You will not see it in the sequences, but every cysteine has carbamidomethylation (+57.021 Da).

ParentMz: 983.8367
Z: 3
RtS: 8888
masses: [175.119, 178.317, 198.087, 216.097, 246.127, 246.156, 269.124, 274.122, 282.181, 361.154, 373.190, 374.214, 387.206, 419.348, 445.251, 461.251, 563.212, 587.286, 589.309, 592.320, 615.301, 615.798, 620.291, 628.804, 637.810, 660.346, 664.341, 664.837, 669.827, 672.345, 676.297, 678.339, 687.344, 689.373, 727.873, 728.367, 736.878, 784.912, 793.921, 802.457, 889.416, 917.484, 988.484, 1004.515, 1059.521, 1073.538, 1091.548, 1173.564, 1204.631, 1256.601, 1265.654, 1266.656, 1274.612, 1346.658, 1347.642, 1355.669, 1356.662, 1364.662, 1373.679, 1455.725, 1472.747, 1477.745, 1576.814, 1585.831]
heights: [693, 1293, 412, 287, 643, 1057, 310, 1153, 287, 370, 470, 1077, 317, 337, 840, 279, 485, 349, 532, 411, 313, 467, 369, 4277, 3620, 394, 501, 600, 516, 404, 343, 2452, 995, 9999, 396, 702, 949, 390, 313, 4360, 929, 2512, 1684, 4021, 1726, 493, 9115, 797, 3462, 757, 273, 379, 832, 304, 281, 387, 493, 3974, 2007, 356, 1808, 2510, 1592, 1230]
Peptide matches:
  KFNAQANDVANTVVLCISSDLPFAQAR, 99%
PTMs: only the fixed ones
Calculated mass: 2948.4814 Da
Mass error: +2.3 ppm
Cleavages seen: 22 of 26
Peak labels:
* 175.119 = y1
* 198.087 = internal NT-H2O
* 216.097 = internal NT
* 246.127 = internal LC-CO
* 246.156 = y2
* 274.122 = internal LC
* 361.154 = internal CIS
* 373.190 = b3-NH3
* 374.214 = y3
* 387.206 = internal LCI
* 445.251 = y4
* 461.251 = b4
* 587.286 = b11(2+)
* 589.309 = b5
* 592.320 = y5
* 628.804 = b12-H2O(2+)
* 637.810 = b12(2+)
* 660.346 = b6
* 672.345 = y6-NH3
* 678.339 = b13-H2O(2+)
* 687.344 = b13(2+)
* 689.373 = y6
* 727.873 = b14-H2O(2+)
* 728.367 = b14-NH3(2+)
* 736.878 = b14(2+)
* 784.912 = b15-NH3(2+)
* 802.457 = y7
* 889.416 = b8
* 917.484 = y8
* 988.484 = b9
* 1004.515 = y9
* 1059.521 = b10
* 1073.538 = y10-H2O
* 1091.548 = y10
* 1173.564 = b11
* 1204.631 = y11
* 1256.601 = b12-H2O
* 1274.612 = b12
* 1346.658 = y12-H2O
* 1347.642 = y12-NH3
* 1355.669 = b13-H2O
* 1356.662 = b13-NH3
* 1364.662 = y12
* 1373.679 = b13
* 1455.725 = b14-NH3
* 1472.747 = b14
* 1477.745 = y13
* 1576.814 = y14
* 1585.831 = b15

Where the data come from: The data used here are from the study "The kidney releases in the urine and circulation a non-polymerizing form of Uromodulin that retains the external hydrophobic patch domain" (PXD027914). Conditions of this sample: organism: Homo sapiens; method: Orbitrap Fusion Lumos, trypsin digest, EThcD. Digested with trypsin. Peptides were fragmented with HCD.